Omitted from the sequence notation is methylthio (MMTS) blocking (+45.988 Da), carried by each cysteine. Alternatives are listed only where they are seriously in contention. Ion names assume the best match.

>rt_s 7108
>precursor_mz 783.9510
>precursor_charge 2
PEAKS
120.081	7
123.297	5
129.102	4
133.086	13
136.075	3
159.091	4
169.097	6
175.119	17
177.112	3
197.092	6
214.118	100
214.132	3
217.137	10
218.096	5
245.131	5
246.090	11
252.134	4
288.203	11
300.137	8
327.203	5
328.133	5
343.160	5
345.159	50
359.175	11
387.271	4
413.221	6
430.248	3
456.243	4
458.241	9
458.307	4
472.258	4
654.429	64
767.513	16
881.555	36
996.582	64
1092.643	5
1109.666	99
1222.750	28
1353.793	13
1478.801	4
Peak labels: y1 175.12, y2 288.20, y3 387.27, y4 458.31, y6 654.43, y7 767.51, y8 881.56, y9 996.58, y10 1109.67, y11 1222.75, y12 1353.79, b2 214.12, b3 345.16, b4 458.24, y10-NH3 1092.64, b2-NH3 197.09, b3-NH3 328.13, a4 430.25, internal MI-CO 217.14, internal NM-CO 218.10, internal MI 245.13, internal NM 246.09, internal LDN 343.16, internal NMI 359.18, internal ILDN 456.24, internal NMIL 472.26
ID: VNMILDNLPVAVLR
Match confidence: firm, 99%
Modifications: none | Formula: C70H123N19O19S | Theoretical neutral mass: 1565.8963 Da | Error: -5.7 ppm | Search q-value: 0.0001 | Order not shown by the fragments: V1-N2, P9-V10

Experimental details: The analysed material came from Marchantia polymorpha. The proteins had been digested by trypsin. Instrument: Orbitrap Exploris 480; fragmentation: HCD.